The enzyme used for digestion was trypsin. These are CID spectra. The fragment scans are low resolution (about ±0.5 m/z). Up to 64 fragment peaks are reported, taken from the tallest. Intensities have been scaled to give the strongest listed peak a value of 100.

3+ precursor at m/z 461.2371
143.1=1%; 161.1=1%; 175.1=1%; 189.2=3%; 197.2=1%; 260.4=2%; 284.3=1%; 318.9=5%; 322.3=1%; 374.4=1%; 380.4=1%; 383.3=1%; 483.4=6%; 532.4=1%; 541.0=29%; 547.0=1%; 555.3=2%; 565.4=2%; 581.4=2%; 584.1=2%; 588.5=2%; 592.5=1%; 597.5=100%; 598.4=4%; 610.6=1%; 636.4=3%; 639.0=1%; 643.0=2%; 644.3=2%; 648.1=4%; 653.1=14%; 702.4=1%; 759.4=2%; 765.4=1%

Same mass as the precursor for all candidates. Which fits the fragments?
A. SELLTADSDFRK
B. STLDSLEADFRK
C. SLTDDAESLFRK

B = STLDSLEADFRK.

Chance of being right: 0.99
Assignments:
636.4	y5
318.9	y5 2+
483.4	y8 2+
541.0	y9 2+
597.5	y10 2+
648.1	y11 2+
189.2	b2